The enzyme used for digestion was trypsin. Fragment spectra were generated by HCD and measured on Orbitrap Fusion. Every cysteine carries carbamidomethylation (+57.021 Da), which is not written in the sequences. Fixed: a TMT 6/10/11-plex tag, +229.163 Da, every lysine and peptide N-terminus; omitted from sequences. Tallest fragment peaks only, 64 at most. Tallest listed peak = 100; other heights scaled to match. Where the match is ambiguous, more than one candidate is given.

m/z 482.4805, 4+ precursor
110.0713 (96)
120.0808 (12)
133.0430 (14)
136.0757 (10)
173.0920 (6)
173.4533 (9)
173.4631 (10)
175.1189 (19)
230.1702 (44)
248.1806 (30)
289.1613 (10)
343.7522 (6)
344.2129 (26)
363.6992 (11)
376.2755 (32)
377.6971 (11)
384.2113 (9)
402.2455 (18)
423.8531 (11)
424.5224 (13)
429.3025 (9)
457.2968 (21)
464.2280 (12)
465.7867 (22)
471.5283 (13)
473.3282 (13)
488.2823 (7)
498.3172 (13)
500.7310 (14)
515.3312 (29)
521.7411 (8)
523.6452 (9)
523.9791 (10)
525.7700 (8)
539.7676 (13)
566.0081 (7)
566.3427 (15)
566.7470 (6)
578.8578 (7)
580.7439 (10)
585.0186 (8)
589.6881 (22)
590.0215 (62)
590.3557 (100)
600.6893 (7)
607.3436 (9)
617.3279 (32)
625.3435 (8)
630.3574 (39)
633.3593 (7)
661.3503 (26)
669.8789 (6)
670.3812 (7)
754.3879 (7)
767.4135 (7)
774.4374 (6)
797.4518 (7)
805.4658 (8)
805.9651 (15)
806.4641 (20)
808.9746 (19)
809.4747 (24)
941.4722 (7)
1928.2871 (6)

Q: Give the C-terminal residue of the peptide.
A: R (arginine).

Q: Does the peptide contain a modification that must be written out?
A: Negative.

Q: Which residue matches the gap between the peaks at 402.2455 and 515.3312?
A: A residue mass of 113.0841, that of leucine or isoleucine (L/I), matches the observed gap of 113.0857.

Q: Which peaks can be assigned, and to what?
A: {"y1+ +R": 175.1189, "y2+ +N": 289.1613, "y3+ +L": 402.2455, "y4+ +L": 515.3312, "y5+ +D": 630.3574, "y6+ +H": 767.4135, "y6++": 384.2113, "y7++ +C": 464.2280, "y8++ +D": 521.7411, "b1+ +N": 344.2129, "b2+ +L": 457.2968, "b3+ +C": 617.3279, "b4+ +H": 754.3879, "b4++": 377.6971, "b6++ +MD": 500.7310, "b7++ +C": 580.7439, "b9+++ +HD": 471.5283, "a2+": 429.3025, "imm. H": 110.0713, "imm. C(cam)": 133.0430, "whole tag": 230.1702}

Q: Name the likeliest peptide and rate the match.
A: NLCHMDCHDLLNR
How sure: 99%
Other candidates: none found

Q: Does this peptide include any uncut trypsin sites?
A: Missed cleavages: none.

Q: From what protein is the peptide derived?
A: Sperm acrosome-associated protein 5 (SPACA5, Q96QH8), residues 94 to 106.